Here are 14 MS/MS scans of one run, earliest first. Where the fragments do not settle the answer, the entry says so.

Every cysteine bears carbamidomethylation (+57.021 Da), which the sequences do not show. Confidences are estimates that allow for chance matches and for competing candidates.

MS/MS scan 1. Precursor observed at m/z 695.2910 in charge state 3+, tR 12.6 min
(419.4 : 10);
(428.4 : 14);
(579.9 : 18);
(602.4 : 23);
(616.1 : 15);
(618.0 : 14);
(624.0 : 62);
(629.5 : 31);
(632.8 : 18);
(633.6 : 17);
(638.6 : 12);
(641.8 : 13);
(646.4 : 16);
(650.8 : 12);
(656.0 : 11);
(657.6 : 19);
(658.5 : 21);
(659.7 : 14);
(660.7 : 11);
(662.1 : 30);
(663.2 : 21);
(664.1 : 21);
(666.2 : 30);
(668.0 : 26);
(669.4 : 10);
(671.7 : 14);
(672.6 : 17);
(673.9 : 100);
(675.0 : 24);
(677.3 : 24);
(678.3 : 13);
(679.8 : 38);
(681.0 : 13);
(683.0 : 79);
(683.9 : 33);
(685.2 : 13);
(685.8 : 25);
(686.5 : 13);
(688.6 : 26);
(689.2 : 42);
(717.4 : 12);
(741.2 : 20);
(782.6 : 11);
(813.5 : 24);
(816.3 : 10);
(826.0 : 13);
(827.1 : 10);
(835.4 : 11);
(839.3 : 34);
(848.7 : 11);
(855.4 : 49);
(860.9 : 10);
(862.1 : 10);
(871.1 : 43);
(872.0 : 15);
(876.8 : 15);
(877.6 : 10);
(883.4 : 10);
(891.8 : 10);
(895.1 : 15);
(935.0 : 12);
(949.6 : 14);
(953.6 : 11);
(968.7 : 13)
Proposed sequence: VDKDCAYCTDEM[+15.9949]FKER selected as M+1
Confidence: confident
Source protein: Integrin beta (ITGB4, A0A9L0RKR0); Neutral mass: 2082.851 Da (M+1 peak)
Labelled peaks:
ion	m/z
y14^3	624.0
y15^3	662.1
y12^2	813.5
y6	855.4
y13^2	871.1
y14^2	935.0

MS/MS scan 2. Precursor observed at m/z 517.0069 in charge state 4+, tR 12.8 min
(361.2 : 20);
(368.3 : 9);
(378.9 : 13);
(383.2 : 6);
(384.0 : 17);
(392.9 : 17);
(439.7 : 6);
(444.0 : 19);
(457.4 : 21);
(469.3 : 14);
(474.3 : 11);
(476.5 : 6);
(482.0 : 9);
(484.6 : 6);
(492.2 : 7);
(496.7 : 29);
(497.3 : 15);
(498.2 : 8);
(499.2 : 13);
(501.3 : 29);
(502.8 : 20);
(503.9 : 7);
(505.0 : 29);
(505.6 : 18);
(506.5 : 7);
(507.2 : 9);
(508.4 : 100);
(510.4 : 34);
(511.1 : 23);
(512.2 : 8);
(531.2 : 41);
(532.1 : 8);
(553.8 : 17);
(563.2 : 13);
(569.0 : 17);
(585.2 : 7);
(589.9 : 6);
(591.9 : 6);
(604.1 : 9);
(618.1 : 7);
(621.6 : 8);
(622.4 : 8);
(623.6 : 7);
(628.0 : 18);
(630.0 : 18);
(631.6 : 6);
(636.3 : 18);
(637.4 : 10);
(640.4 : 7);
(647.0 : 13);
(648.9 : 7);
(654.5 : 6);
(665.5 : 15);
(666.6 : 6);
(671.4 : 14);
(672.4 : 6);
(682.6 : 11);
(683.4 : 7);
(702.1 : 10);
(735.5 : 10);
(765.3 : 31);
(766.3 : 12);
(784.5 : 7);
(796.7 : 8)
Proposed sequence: no confident match
Neutral mass: 2063.998 Da

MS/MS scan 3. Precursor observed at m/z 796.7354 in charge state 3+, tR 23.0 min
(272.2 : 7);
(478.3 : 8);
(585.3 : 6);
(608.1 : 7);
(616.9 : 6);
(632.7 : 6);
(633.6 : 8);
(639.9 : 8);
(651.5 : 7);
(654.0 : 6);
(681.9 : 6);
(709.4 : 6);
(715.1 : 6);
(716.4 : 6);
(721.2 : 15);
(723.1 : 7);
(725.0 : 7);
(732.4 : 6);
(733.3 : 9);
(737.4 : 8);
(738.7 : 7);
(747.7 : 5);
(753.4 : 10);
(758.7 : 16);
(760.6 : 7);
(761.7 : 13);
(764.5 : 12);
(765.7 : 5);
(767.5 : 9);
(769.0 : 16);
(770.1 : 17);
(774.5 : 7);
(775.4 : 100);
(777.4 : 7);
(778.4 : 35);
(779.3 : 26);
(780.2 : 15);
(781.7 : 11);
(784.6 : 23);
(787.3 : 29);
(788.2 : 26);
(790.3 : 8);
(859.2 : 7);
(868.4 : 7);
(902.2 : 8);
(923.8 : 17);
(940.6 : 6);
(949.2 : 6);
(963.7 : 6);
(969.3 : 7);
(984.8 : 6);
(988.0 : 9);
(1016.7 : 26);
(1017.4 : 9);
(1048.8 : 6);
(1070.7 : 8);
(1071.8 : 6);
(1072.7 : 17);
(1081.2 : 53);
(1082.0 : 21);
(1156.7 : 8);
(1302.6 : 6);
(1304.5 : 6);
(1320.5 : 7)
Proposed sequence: LLEGEESRLESGM[+15.9949]QNLSIHTK selected as M+1
Confidence: confident
Source protein: Keratin, type II cytoskeletal 8 (KRT8, F6WKL7); Neutral mass: 2387.184 Da (M+1 peak)
Labelled peaks:
ion	m/z
y5	585.3
y19^3	721.2
y13^2	737.4
y15^2	859.2
b16^2	902.2
y16^2	923.8
y8	940.6
y17^2	988.0
y18^2	1016.7
b19^2	1070.7
y19^2	1081.2
b10	1156.7

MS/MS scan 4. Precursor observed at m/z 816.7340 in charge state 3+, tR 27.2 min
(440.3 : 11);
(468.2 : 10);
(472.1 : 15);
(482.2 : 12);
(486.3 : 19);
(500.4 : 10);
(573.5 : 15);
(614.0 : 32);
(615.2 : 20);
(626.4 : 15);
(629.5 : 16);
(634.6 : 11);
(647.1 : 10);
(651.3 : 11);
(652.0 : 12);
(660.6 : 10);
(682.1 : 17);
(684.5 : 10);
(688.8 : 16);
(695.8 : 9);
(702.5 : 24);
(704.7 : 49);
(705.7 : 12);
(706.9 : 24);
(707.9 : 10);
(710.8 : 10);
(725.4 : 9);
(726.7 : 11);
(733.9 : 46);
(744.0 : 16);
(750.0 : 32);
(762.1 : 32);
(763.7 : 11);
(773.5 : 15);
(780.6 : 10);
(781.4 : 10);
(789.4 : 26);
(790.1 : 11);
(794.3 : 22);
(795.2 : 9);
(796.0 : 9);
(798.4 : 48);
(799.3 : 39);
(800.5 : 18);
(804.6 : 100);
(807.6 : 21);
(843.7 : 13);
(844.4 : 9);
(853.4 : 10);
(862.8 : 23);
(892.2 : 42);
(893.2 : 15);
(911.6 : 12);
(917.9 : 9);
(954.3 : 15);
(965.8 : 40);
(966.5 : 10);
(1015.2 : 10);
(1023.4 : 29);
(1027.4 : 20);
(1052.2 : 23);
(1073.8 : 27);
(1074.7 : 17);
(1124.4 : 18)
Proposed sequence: EATTDFM[+15.9949]IDSRPLTQVGGDHIK selected as M+1
Confidence: confident
Source protein: Filamin B (FLNB, A0A5F5PVA4); Neutral mass: 2447.180 Da (M+1 peak)
Labelled peaks:
ion	m/z
y6	626.4
y13^2	704.7
y7	725.4
y20^3	750.0
y14^2	762.1
b7-18	794.3
b7-18 iso1	795.2
b14^2	798.4
y8	853.4
y16^2	892.2
b16^2	911.6
y17^2	965.8
y19^2	1073.8
y20^2	1124.4

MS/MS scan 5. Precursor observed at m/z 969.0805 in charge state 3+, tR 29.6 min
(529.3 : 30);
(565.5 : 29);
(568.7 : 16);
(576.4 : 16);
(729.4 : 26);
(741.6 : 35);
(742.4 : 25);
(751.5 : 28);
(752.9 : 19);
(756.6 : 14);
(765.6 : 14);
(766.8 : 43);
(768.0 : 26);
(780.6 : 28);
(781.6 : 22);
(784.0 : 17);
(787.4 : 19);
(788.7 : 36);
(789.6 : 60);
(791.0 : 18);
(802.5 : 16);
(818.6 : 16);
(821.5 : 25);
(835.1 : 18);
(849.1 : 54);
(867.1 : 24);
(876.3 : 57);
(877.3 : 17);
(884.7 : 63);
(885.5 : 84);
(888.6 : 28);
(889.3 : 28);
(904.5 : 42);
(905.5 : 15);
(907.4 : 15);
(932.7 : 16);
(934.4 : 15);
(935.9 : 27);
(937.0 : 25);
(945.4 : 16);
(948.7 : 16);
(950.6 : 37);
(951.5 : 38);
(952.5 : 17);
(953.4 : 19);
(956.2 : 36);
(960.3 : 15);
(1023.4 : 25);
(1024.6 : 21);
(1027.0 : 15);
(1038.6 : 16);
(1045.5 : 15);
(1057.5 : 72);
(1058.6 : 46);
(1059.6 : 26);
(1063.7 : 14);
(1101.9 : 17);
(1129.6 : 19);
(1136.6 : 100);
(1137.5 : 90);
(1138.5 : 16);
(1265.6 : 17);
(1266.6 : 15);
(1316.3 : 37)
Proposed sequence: LCAGTEADKCACSSQEPYFGYSGAFK selected as M+1
Confidence: probable
Source protein: Lactotransferrin (LTF, O77811); Neutral mass: 2904.220 Da (M+1 peak)
Labelled peaks:
ion	m/z
y7	729.4
b14^2	756.6
y8	876.3
y8 iso1	877.3
b16^2	884.7
y19^2	1101.9
y10	1136.6
y10 iso1	1137.5
y11	1265.6
y11 iso1	1266.6
y24^2	1316.3

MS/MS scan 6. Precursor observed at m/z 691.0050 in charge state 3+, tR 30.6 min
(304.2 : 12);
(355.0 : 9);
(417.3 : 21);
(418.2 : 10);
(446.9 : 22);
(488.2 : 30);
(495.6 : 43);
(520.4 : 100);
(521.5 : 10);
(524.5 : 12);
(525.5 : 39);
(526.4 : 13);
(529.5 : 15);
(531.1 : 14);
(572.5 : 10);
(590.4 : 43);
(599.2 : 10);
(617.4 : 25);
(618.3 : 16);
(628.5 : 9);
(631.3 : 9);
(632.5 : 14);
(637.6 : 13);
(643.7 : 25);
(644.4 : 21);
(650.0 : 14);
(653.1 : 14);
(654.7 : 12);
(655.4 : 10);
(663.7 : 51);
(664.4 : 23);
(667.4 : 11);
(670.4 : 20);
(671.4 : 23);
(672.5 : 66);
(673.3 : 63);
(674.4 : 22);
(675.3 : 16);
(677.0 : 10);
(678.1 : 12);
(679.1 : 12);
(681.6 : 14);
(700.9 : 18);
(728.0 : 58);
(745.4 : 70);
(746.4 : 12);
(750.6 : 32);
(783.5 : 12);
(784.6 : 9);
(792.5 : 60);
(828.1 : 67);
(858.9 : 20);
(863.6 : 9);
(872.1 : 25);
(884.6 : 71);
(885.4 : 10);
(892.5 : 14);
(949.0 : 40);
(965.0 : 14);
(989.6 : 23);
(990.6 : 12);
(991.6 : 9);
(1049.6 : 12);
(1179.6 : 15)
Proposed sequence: AAWSK[+27.9949]VGGHAGEFGAEALER
Confidence: likely
Next best: AAWS[+27.9949]KVGGHAGEFGAEALER (unlikely)
Neutral mass: 2069.993 Da
Labelled peaks, assuming the first:
ion	m/z
y2	304.2
y3	417.3
y8^2	446.9
y4	488.2
b12^2	590.4
y5	617.4
y12^2 or y18^3	643.7
y6-18	670.4
b6	671.4
y13^2	672.5
y14^2	700.9
b15^2	728.0
y7	745.4
y7 iso1	746.4
y15^2	750.6
b16-18^2	783.5
b16^2	792.5
b17^2	828.1
y17^2	872.1
b18^2	884.6
y8	892.5
b19^2	949.0
y18^2	965.0
b12	1179.6

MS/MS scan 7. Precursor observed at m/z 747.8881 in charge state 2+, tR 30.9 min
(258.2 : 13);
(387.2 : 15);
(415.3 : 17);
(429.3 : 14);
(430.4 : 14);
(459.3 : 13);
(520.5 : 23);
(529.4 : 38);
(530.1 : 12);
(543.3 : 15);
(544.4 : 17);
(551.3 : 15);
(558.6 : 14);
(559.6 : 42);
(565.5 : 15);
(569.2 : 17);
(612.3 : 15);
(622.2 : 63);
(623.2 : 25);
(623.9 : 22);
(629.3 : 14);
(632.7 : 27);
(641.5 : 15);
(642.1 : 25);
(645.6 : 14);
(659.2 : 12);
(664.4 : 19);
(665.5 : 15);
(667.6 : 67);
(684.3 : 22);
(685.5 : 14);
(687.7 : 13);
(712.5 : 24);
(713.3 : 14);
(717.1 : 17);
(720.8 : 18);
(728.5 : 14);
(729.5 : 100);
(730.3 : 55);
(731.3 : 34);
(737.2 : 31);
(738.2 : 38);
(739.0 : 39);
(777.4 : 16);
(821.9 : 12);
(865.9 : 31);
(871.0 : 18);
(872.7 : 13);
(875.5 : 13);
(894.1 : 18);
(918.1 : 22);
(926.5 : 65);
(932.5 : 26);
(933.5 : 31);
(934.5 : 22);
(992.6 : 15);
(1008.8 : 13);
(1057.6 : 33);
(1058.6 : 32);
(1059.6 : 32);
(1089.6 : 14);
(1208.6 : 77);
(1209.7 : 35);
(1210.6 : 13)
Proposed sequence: WVSESQIM[+15.9949]SVALK selected as M+1
Confidence: unlikely
Neutral mass: 1493.762 Da (M+1 peak)
Labelled peaks:
ion	m/z
a2	258.2
y6	664.4
b6	717.1
prec-18^2	738.2
y7	777.4
y9	992.6
y11	1208.6
y11 iso1	1209.7

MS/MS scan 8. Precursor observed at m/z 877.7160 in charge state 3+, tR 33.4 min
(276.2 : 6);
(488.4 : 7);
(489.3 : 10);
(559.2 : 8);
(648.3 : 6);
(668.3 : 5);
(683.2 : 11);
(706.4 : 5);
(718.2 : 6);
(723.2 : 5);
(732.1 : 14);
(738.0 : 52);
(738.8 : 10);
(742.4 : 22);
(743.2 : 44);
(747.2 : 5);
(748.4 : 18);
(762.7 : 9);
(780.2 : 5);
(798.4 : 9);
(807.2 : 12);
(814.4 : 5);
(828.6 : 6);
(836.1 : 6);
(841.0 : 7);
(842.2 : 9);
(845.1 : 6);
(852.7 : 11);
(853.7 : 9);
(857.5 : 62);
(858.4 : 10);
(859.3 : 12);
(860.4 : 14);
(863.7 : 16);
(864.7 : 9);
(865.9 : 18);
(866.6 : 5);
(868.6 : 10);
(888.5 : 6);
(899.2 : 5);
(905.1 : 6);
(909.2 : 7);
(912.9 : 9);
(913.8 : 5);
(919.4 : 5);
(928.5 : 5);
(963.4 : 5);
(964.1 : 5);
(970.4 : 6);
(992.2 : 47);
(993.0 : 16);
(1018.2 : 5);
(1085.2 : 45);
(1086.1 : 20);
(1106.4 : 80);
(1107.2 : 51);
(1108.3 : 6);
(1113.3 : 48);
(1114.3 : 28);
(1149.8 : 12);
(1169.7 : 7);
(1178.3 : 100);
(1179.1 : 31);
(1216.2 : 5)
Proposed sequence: FQGEWGTVCDDGWDSKDAAVVCK selected as M+1
Confidence: confident
Source protein: Scavenger receptor cysteine-rich type 1 protein M130 (CD163, A0A9L0SDX4); Neutral mass: 2630.126 Da (M+1 peak)
Labelled peaks:
ion	m/z
b2	276.2
y9^2	489.3
y5-17	559.2
y15^2	863.7
y16^2	912.9
y17^2	963.4
y18^2	992.2
y19^2	1085.2
b20^2	1113.3
y20^2	1149.8
y21^2	1178.3

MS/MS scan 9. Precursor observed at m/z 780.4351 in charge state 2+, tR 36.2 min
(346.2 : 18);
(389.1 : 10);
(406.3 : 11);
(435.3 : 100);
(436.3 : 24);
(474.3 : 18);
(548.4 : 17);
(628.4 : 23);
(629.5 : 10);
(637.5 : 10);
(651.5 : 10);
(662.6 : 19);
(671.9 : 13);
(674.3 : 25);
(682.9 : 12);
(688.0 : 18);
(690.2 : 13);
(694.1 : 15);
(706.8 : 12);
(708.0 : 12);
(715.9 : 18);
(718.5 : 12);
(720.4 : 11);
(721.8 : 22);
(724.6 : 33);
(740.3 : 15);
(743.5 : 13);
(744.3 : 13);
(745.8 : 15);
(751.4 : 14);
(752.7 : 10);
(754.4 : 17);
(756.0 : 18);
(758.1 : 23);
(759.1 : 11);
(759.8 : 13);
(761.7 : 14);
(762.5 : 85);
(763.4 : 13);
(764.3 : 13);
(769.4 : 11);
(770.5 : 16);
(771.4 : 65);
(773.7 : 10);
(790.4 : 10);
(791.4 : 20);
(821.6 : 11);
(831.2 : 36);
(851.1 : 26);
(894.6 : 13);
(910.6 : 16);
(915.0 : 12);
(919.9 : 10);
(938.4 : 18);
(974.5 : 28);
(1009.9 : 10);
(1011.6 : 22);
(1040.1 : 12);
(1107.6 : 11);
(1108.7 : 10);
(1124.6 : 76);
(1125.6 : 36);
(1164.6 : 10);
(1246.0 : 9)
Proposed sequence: SVVLEQIQNLPYR selected as M+1
Confidence: likely
Neutral mass: 1558.856 Da (M+1 peak)
Labelled peaks:
ion	m/z
y3	435.3
y3 iso1	436.3
y4	548.4
a6 or y10-18^2	628.4
y10^2	637.5
b7-18	751.4
b7	769.4
y6	790.4
b9	1011.6
b10-17	1107.6
b10-17 iso1	1108.7
b10	1124.6
b10 iso1	1125.6

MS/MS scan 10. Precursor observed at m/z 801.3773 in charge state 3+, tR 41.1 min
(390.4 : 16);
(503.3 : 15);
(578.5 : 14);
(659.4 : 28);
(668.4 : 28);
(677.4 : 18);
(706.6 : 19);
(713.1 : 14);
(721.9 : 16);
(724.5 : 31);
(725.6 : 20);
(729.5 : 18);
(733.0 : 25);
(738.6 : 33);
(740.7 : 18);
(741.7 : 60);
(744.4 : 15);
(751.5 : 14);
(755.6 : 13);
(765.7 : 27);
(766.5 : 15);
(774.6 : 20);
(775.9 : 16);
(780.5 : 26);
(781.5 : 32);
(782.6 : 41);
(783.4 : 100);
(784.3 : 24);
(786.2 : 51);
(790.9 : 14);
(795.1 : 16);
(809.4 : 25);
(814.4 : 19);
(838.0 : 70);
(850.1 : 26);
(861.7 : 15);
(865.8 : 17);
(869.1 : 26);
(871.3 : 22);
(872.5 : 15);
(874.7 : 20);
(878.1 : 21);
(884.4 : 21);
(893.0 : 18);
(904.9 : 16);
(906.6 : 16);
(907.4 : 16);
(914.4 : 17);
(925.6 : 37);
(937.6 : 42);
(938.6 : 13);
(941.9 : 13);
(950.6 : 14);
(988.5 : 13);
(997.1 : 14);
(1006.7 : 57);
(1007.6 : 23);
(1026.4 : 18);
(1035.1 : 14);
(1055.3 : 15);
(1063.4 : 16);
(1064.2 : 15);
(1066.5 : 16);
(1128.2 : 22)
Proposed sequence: AREEYEGQEGWEYASLIGWK selected as M+1
Confidence: confident
Source protein: Myoferlin (MYOF, A0A9L0RZW6); Neutral mass: 2401.110 Da (M+1 peak)
Labelled peaks:
ion	m/z
y3	390.4
y4	503.3
b11^2	668.4
b12^2	733.0
y7	774.6
b13^2	814.4
b14^2	850.1
y8	937.6
y8 iso1	938.6
b17^2	1006.7
b18^2	1035.1
y9	1066.5
b19^2	1128.2

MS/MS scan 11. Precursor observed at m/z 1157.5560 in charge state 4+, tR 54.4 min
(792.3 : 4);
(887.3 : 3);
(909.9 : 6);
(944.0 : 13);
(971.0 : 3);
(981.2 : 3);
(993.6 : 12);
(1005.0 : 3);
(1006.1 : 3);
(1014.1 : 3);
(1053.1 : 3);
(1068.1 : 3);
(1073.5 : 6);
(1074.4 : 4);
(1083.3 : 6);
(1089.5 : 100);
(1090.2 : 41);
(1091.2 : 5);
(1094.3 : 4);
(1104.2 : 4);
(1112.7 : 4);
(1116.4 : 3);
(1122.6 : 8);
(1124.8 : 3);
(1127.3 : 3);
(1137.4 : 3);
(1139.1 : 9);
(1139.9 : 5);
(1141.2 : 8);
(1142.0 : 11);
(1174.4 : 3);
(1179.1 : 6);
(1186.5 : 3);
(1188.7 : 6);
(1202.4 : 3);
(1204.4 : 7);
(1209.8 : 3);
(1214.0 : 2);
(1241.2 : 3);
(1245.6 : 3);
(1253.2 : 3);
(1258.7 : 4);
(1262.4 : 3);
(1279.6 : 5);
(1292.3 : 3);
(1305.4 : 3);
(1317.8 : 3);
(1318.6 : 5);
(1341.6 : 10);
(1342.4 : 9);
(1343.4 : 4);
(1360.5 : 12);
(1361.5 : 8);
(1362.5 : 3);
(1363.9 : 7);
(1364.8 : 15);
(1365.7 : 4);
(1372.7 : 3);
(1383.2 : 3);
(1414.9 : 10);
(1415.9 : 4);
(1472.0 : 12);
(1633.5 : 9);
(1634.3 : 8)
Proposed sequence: none found
Neutral mass: 4626.195 Da

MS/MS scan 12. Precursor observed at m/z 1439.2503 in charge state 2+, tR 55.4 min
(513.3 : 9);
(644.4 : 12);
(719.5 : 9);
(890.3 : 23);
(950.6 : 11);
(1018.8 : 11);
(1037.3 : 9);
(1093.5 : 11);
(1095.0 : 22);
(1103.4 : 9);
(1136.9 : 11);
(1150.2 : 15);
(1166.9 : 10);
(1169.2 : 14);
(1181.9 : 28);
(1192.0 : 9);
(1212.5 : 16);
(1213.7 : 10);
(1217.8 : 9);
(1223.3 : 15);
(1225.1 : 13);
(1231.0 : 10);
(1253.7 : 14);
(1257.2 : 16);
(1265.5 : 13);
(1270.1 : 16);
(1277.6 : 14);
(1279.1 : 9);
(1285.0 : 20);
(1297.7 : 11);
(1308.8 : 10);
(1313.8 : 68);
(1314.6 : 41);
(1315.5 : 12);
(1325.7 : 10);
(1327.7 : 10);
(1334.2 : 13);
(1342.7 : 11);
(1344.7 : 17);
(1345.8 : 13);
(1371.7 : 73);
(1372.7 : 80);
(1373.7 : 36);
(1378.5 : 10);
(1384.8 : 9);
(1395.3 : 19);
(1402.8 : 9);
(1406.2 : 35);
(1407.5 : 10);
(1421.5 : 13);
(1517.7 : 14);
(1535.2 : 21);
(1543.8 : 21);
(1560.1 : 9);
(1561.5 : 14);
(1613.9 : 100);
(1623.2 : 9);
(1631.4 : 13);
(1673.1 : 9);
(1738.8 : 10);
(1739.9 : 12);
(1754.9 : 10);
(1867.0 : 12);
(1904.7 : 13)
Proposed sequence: SPPGGGAVRGGGAAAGAVGDPASSLGLTWARR selected as M+1
Confidence: probable
Neutral mass: 2876.486 Da (M+1 peak)
Labelled peaks:
ion	m/z
b12	950.6
y26^2	1212.5
y11	1217.8
y12-17	1297.7
b18-18	1372.7
b18-18 iso1	1373.7
y31^2	1395.3

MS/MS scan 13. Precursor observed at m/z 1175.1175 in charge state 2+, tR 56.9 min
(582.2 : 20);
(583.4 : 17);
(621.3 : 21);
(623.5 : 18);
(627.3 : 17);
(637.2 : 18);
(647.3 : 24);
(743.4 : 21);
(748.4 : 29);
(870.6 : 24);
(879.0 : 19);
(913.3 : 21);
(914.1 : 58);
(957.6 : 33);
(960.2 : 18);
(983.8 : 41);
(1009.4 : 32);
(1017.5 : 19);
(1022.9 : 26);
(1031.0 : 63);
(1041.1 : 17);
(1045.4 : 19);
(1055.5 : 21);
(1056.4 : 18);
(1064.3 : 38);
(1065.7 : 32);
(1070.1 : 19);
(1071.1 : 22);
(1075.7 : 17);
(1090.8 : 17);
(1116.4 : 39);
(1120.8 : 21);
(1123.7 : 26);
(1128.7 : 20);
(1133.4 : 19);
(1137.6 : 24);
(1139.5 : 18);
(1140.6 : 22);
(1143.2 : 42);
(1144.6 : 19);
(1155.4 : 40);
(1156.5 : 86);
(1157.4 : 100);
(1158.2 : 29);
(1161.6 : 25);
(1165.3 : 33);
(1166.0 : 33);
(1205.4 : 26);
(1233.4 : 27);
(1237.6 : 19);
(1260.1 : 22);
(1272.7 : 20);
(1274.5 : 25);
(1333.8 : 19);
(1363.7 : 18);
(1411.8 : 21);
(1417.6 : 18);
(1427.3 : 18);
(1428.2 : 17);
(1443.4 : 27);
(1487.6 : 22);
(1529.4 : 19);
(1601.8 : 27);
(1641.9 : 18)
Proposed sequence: AFIFIDETHITQALTWLSNK selected as M+1
Confidence: confident
Source protein: Alpha-2-macroglobulin (A2M, F6QAD8); Neutral mass: 2348.220 Da (M+1 peak)
Labelled peaks:
ion	m/z
y5	647.3
y6	748.4
y15^2	879.0
y17^2	1009.4
y18^2	1065.7
y10-17	1144.6
y10	1161.6
prec-18^2	1166.0
y11	1274.5
y12	1411.8
b13	1487.6
y14	1641.9

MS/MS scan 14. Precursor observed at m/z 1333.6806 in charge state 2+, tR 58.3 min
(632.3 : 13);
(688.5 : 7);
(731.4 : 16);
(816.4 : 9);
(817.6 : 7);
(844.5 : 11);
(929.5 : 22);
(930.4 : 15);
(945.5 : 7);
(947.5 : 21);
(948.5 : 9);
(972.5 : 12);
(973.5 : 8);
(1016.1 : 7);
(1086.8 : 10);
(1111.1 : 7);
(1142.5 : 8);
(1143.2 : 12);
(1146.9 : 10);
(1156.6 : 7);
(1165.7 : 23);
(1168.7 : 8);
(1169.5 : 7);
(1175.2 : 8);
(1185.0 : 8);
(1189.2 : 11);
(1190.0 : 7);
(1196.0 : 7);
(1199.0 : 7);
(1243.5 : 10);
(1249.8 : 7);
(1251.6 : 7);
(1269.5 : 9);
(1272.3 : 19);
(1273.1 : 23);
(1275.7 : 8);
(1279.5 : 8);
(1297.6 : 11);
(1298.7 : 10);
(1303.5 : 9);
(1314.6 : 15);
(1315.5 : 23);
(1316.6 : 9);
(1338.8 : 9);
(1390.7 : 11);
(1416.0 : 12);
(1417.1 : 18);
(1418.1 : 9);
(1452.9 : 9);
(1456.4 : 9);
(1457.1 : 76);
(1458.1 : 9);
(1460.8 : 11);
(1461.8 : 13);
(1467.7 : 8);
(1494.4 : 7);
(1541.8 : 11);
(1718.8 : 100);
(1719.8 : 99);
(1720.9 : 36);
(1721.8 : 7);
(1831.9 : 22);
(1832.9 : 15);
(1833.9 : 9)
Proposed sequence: SLAYTVAQLPCASM[+15.9949]ALQIVWEAAR selected as M+1
Confidence: probable
Source protein: Prostaglandin E synthase (PTGES, Q8HZJ2); Neutral mass: 2665.347 Da (M+1 peak)
Labelled peaks:
ion	m/z
y5	632.3
b7-18	688.5
y6	731.4
b8-18	816.4
y7	844.5
b9-18	929.5
b9	947.5
b9 iso1	948.5
y8	972.5
y8 iso1	973.5
y18^2	1016.1
y10	1156.6
b12	1275.7
y12	1390.7
y13	1461.8
y15	1718.8
y15 iso1	1719.8
y16	1831.9
y16 iso1	1832.9

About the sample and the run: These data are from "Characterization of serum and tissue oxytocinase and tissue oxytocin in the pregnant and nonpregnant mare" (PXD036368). Organism: Equus caballus. Proteins were proteolysed with trypsin. Which instrument? Orbitrap Fusion. Low-resolution MS/MS; allow 0.5 m/z on fragment masses.